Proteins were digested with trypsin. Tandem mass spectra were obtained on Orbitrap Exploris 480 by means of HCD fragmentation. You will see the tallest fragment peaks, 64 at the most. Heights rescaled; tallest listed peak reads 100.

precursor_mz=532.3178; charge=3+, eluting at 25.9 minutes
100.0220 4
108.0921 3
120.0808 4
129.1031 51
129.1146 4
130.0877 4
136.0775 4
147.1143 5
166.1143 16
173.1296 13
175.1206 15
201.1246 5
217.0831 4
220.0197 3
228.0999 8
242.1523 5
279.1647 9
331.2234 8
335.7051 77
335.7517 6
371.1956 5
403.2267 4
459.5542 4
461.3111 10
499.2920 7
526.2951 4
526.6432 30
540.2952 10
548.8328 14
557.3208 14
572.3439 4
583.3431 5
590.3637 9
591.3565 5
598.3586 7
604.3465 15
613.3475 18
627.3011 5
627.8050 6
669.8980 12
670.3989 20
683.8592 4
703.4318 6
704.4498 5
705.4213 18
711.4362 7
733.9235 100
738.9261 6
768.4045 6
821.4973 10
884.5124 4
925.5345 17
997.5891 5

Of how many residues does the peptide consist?
Residue count: 14.

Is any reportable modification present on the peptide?
Negative.

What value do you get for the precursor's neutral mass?
Applying (m/z − 1.00728) × 3 yields 1593.932 Da.

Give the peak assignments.
120.0808 b3-H2O²⁺; 129.1146 immonium R; 166.1143 y2²⁺; 175.1206 y1; 242.1523 int(GAL); 279.1647 y4²⁺; 331.2234 y2; 335.7051 y5²⁺; 371.1956 int(GALE); 499.2920 b5; 526.6432 parent-NH3³⁺; 540.2952 y4-NH3; 548.8328 y9²⁺; 557.3208 y4; 598.3586 b6; 604.3465 y10-H2O²⁺; 613.3475 y10²⁺; 669.8980 y11²⁺; 670.3989 y5; 705.4213 y12²⁺; 711.4362 b7; 733.9235 y13²⁺; 768.4045 y6-NH3; 884.5124 y7; 925.5345 b9; 997.5891 y8

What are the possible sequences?
KGALEVLVDIPERR
Estimated confidence: 99%

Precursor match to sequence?
With a calculated m/z of 532.3140, the error comes to +7.1 ppm.

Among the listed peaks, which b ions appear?
b5, b6, b7 and b9.